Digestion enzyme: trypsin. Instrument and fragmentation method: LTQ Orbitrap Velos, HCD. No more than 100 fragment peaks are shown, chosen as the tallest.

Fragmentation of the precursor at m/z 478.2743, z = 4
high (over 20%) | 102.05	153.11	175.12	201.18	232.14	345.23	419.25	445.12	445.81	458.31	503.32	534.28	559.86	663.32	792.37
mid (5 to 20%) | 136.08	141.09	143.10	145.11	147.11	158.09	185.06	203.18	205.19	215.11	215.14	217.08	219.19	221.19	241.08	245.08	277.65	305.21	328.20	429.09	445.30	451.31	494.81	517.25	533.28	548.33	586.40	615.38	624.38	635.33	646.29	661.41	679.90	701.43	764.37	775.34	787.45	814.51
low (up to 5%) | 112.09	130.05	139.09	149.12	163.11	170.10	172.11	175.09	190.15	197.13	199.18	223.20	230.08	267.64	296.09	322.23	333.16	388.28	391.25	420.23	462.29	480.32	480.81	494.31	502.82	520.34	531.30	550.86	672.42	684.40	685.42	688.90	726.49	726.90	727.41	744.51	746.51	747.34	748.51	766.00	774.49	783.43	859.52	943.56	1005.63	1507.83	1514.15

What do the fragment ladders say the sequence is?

The precursor's neutral mass is 1909.068 Da, given m/z 478.2743 and charge 4+.

Take water plus a proton (19.018) as the start and read the y series from the C-terminus:
y1 175.12: +156.10 = R
y2 232.14: +57.02 = G
y3 345.23: +113.09 = L/I
y4 458.31: +113.08 = L/I
y6 1005.63: +547.32 = a gap consistent with D + K(+304.21)
Subtracting the last y ion from MH+: 904.45 = a gap, not read here

Reading the b ions from the N-terminus, with a proton (1.007) as the start:
b1 419.25: +418.24 = N with the terminal +304.21
b2 534.28: +115.03 = D
b3 663.32: +129.04 = E
b4 792.37: +129.05 = E

Across the two ladders, b 792.37 to the complement of y 1005.63: 113.08 = L/I

Together the steps give (itraq8)-NDEEL(547.32 Da)LLGR, with each open stretch written as its mass. L is written for L/I.

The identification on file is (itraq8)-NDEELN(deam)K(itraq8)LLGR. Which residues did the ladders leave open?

547.32 = N(deam)K(itraq8) (calculated 547.327)
Whole peptide: calculated 1909.073 Da, measured 1909.068.

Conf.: 0.99
Ions assigned: E immonium = 102.05, R-NH3 immonium = 112.09, y1-NH3 = 158.09, y1 = 175.12, y2-NH3 = 215.11, internal DE-CO = 217.08, y2 = 232.14, internal DE = 245.08, cleaved tag = 305.21, y3-NH3 = 328.20, y3 = 345.23, a1 = 391.25, b1 = 419.25, y5++ = 445.81, y4 = 458.31, y6-NH3++ = 494.81, y6++ = 503.32, b2-NH3 = 517.25, internal N(deam)K(itraq8)-CO = 520.34, b2 = 534.28, internal N(deam)K(itraq8) = 548.33, y7++ = 559.86, y8-H2O++ = 615.38, y8++ = 624.38, a3 = 635.33, b3-NH3 = 646.29, internal LN(deam)K(itraq8) = 661.41, b3 = 663.32, y9-H2O++ = 679.90, y9++ = 688.90, b7++ = 726.90, b7++ isotope = 727.41, a4 = 764.37, internal LN(deam)K(itraq8)L = 774.49, b4-NH3 = 775.34, b8++ = 783.43, b4 = 792.37, y6 = 1005.63